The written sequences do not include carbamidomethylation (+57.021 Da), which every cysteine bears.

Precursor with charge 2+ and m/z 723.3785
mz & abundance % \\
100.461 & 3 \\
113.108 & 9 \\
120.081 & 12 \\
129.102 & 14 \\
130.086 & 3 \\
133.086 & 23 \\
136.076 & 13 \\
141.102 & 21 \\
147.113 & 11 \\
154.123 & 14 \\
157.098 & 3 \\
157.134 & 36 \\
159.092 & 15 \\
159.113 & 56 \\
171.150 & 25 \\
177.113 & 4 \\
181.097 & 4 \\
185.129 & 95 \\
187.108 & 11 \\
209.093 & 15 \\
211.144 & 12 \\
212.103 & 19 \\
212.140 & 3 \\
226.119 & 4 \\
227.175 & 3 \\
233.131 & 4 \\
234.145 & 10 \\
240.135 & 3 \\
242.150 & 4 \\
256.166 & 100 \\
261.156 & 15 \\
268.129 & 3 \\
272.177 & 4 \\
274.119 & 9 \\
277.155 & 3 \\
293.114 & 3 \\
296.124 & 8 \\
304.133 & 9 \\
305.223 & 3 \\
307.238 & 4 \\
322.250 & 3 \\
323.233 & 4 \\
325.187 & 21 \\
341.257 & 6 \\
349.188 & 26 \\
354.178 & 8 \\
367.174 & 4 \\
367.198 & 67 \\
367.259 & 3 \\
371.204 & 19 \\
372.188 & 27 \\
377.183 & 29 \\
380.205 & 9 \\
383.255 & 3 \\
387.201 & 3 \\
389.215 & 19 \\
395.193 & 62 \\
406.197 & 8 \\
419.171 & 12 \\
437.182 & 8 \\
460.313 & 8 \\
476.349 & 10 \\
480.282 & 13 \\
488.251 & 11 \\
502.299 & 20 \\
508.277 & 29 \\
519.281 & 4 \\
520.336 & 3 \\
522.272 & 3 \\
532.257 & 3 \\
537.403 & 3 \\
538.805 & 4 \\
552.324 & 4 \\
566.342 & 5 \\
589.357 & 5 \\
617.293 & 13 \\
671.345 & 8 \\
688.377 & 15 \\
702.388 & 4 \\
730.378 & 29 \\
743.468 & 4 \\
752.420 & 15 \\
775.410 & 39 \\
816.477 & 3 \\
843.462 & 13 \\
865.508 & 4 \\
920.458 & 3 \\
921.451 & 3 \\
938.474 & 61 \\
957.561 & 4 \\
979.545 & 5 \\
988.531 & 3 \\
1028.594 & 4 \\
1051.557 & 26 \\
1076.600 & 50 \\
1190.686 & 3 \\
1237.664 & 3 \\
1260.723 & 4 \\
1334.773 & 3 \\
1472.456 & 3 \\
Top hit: (-17.03)-QPSVIYSWIQNK
Assignment confidence: fairly high, 90%
Mods: cyclisation to pyroglutamate on the N-terminus | Chemical formula: C68H100N16O19 | Theoretical neutral mass: 1444.7351 Da | Matched intensity: 41% | Bond coverage: 10 of 11 | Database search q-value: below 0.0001 | Order not fixed by the main ion series: Q1-P2
Annotation: 147.113: y1, 261.156: y2, 389.215: y3, 502.299: y4, 688.377: y5, 775.410: y6, 938.474: y7, 1051.557: y8, 1237.664: y10, 209.093: b2, 296.124: b3, 395.193: b4, 508.277: b5, 671.345: b6, 129.102: y1-H2O, 130.086: y1-NH3, 371.204: y3-H2O, 372.188: y3-NH3, 920.458: y7-H2O, 921.451: y7-NH3, 377.183: b4-H2O, 181.097: a2, 268.129: a3, 367.198: a4, 480.282: a5, 387.201: internal-SWI, 419.171: internal-YSW-H2O, 437.182: internal-YSW, 136.076: immonium Y, 159.092: immonium W

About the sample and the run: Organism of origin: Mus musculus. Sample conditions: strain: NIH3T3; material: cell lysate; extract: biotinylated 20(S)-hydroxycholesterol probe pulldown. For digestion, trypsin was used. How were the ions fragmented? By HCD.